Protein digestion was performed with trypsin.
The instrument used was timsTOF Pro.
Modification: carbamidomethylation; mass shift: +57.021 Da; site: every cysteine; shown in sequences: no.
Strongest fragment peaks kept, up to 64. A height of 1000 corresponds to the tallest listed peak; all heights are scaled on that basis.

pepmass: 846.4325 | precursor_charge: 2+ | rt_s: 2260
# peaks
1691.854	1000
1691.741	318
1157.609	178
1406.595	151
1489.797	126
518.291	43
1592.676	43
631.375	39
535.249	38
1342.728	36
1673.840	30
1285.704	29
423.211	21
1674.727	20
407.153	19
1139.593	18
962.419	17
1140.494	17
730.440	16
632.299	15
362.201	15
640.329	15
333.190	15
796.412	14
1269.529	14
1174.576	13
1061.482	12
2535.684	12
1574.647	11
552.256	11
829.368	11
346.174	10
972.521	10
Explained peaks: internal FGK at 333.19, y3 at 362.20, b4 at 407.15, y5 at 518.29, b5 at 535.25, y6 at 631.38, b6 at 632.30, internal PSQDVL at 640.33, y7 at 730.44, b9 at 962.42, b10 at 1061.48, y11-H2O at 1139.59, y11 at 1157.61, b11 at 1174.58, y12 at 1285.70, y13 at 1342.73, y14 at 1489.80, precursor at 1691.85
Candidates, best first:
1. SDFGKPSQDVLGVQSK (99%)
Modifications: none
Elemental formula: C73H118N20O26
Calculated mass: 1690.8526 Da
Error: -1.3 ppm
Bonds covered: 9 of 15
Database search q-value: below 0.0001
Observed mass: 1690.850 Da
Residues whose order the peaks leave open: S1-D2, S7-D9, G12-V13, Q14-K16
Probably co-isolated: VWHECDYLQQADK, 2+, precursor 846.38. Ions: b3 at 423.21, b4 at 552.26, y9 at 1140.49, y10 at 1269.53, y11 at 1406.60, y12 at 1592.68